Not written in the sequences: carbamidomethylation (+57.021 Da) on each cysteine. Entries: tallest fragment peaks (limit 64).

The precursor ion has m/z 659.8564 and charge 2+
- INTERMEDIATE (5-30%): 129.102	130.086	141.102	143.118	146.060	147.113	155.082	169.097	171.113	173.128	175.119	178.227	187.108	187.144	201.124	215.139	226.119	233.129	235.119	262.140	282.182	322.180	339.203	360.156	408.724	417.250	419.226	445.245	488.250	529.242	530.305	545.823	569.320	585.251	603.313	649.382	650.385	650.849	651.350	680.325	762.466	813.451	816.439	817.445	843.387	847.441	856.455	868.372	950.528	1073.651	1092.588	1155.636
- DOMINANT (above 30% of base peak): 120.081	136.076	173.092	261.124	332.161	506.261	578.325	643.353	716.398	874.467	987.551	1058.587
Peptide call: YPAIGTPIPFDK
Confidence in the match: very high
Modifications: none
Chemical formula: C64H95N13O17
Calculated mass: 1317.6969 Da
Precursor error: +1.0 ppm
Matched intensity: 66%
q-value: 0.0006
From protein: Collagen alpha-1(X) chain (COL10A1, Q03692)
Position in protein: 562-573
Peptide ends: one end was not made by the enzyme
Ions assigned:
  506.261 y4
  874.467 y8
  1058.587 y10
  578.325 y11^2
  120.081 imm(F)
  136.076 imm(Y)
  332.161 b3
  716.398 y6
  987.551 y9
  261.124 b2
  817.445 y7
  169.097 PA internal
  233.129 a2
  129.102 y1-18
  417.250 a4
  445.245 b4
  282.182 PAI internal
  147.113 y1
  569.320 y11-18^2
  1155.636 y11
  143.118 IG-28 internal
  360.156 PFD internal
  262.140 y2
  339.203 PAIG internal
  813.451 b8
  141.102 PA-28 internal
  856.455 y8-18
  651.350 p-18^2 isotope
  171.113 IG internal
  488.250 y4-18
  130.086 y1-17
  603.313 b6
  650.849 p-18^2

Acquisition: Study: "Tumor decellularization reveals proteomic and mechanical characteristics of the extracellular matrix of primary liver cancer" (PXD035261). The material is from Homo sapiens. The digest was prepared with trypsin. How were the spectra acquired? On Orbitrap Fusion Lumos, using HCD.